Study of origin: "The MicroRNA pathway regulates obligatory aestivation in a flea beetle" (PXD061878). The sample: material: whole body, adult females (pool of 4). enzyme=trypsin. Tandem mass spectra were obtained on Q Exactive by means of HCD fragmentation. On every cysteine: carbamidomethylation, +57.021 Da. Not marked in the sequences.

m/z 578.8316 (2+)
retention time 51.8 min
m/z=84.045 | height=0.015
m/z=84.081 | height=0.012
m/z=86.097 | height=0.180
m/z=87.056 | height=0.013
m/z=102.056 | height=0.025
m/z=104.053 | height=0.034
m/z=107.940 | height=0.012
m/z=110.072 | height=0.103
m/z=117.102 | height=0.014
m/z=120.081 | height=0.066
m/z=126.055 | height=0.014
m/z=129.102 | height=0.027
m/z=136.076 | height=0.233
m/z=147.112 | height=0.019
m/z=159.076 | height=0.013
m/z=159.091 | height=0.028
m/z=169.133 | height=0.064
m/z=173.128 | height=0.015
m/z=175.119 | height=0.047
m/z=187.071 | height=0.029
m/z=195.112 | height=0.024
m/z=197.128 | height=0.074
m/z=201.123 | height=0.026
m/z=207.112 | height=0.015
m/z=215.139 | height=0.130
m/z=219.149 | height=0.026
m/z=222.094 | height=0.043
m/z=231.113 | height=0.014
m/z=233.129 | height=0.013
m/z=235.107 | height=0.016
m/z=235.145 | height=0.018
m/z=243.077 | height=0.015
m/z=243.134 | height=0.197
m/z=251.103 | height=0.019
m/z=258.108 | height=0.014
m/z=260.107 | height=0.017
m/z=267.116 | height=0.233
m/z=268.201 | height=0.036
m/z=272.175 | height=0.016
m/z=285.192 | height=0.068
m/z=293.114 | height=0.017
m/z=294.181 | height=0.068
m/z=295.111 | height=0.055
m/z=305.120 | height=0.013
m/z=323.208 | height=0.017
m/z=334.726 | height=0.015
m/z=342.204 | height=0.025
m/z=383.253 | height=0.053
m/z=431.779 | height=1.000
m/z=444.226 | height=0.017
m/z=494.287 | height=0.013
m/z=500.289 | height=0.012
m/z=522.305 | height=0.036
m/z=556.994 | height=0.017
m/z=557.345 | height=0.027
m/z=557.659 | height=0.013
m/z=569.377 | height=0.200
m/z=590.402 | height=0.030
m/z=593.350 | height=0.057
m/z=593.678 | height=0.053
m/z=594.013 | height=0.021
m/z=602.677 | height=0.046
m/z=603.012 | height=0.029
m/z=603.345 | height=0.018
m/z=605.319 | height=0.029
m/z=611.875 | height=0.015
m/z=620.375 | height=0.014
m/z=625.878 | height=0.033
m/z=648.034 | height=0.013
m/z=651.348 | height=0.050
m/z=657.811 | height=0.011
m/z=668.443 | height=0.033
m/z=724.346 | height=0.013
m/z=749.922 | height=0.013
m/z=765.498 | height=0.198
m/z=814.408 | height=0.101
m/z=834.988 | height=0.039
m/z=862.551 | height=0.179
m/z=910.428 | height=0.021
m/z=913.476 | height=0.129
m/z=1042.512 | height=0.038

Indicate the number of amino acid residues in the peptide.
It has 10 residues.

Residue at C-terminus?
Arginine (R).

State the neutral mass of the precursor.
M = (m/z − 1.00728) × 2 = 1155.649 Da.

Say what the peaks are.
y1 +R at 175.119, y5 at 569.377, y5++ at 285.192, y6 +V at 668.443, y6++ at 334.726, y7 +P at 765.498, y7++ at 383.253, y8 +P at 862.551, y8++ at 431.779, b2 +MY at 295.111, a2 at 267.116, PV-CO internal at 169.133, PP internal at 195.112, PV internal at 197.128, PPV internal at 294.181, imm L/I at 86.097, imm M at 104.053, imm Y at 136.076

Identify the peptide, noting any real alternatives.
MYPPVPIIAR - fairly high

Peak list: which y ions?
y1, y5, y6, y7 and y8.

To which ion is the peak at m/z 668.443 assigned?
m/z 668.443 represents y6, namely the last 6 residues (VPIIAR), charge 1+.